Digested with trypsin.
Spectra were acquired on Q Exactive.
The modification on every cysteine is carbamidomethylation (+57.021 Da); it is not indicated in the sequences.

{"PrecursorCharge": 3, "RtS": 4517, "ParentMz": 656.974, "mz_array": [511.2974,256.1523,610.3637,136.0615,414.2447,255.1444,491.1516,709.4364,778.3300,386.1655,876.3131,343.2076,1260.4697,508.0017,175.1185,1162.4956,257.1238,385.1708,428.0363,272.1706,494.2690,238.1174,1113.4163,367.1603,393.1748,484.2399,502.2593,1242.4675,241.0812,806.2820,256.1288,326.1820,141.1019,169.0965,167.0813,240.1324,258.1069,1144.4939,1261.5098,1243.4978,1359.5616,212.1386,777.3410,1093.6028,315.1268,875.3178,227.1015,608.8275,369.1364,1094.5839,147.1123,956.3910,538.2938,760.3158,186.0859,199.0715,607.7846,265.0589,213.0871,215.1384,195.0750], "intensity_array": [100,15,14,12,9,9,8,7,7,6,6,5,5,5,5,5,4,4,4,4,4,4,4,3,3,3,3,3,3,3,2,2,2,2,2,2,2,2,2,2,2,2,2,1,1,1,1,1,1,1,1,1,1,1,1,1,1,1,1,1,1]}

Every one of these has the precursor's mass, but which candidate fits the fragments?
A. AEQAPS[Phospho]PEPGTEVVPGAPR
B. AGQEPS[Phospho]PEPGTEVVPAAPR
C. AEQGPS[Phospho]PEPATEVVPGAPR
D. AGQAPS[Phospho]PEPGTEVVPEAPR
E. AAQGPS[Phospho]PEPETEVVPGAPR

Answer: B

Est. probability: 98%
Fragment matches:
y1: 175.1185
y2: 272.1706
y3: 343.2076
y4: 414.2447
y5: 511.2974
y5^2+: 256.1523
y6: 610.3637
y7: 709.4364
y11: 1093.6028
b3: 257.1238
b4: 386.1655
b8: 876.3131
b12: 1260.4697
y2-NH3: 255.1444
y3-NH3: 326.1820
y5-NH3: 494.2690
y11-H2O^2+: 538.2938
b4-NH3: 369.1364
b8-H3PO4: 778.3300
b11-H2O: 1113.4163
b12-H3PO4: 1162.4956
b12-H2O: 1242.4675
int. PA-CO: 141.1019
int. PA: 169.0965
int. GQ: 186.0859
int. EP: 227.1015
int. PGT-H2O: 238.1174
int. PAA: 240.1324
int. PGT: 256.1288
int. QE: 258.1069
int. PS[Phospho]: 265.0589
int. GQE: 315.1268
int. EPGT: 385.1708
int. PGTEV: 484.2399
int. EPS[Phospho]P: 491.1516